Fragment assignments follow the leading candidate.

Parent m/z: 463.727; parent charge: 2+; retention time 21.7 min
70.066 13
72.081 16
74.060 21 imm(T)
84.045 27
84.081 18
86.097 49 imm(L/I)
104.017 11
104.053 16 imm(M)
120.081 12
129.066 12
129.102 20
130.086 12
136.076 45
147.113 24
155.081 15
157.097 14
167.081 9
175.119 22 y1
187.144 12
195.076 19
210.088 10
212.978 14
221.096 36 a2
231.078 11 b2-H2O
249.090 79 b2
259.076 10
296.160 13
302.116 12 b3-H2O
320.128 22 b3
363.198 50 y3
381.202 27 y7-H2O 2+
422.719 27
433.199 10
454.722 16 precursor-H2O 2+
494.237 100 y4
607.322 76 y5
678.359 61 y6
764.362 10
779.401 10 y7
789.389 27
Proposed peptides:
#1 M[+15.9949]TALMSTR (confidence 0.99)
Modifications: oxidation on M1
Theoretical neutral mass: 925.4361 Da
Share of listed intensity explained: 60%
From protein: Hydroxyproline dehydrogenase (PRODH2, A6QQ74)
Precursor neutral mass: 925.439 Da
Stretches of unproven order: S6-T7

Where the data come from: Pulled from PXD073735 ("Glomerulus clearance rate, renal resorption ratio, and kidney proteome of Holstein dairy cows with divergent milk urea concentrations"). The biological source of the sample is Bos taurus. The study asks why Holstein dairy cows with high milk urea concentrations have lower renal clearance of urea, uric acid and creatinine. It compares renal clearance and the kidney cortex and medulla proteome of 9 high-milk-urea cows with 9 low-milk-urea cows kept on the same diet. Sample conditions: strain: German Holstein; material: kidney cortex and medulla; medium: total mixed ration, 15% crude protein. The sample was digested using trypsin. What were the spectra measured on? Q Exactive HF.